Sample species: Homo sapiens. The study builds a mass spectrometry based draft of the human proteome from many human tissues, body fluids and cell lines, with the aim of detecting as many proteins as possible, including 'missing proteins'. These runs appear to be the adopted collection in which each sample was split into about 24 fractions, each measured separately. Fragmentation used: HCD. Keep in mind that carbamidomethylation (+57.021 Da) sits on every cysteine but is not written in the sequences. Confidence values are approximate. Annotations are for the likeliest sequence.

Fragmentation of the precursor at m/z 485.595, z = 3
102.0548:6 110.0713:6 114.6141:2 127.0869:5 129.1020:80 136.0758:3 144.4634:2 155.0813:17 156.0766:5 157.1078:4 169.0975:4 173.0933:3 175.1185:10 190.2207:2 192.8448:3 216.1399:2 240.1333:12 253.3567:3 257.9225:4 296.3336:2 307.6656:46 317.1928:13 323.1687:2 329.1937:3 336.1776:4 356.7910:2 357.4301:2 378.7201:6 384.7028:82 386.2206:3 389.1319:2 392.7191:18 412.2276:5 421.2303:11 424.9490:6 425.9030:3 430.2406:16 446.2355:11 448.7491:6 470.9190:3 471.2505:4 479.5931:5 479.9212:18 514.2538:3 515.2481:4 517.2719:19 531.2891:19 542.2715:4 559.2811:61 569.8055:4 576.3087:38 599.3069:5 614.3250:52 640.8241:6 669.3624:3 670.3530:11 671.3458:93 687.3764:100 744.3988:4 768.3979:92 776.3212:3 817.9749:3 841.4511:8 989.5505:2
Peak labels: 102.05: imm E, 127.09: int(PG-CO), 155.08: int(PG), 157.11: y1-H2O, 169.10: int(PA), 173.09: int(TA), 175.12: y1, 307.67: y6^2, 317.19: y3, 323.17: int(PGPA), 329.19: b3, 336.18: y7^2, 384.70: y8^2, 392.72: b7^2, 412.23: b4-H2O, 421.23: b8^2, 430.24: b4, 446.24: y4, 448.75: y9^2, 479.59: p-H2O^3, 479.92: p-NH3^3, 517.27: y5, 531.29: a5, 559.28: b5, 614.33: y6, 669.36: b6-H2O, 670.35: b6-NH3, 671.35: y7, 687.38: b6, 768.40: y8, 841.45: b8
ID: RTATEKPGPAEAAR (prob. 99%)
Modified residues: none; Molecular formula: C60H103N21O21; Explained intensity: 76%; From protein: NADPH:adrenodoxin oxidoreductase, mitochondrial (FDXR, P22570); Location: 282-295; Residues the ladder does not order: R1-A3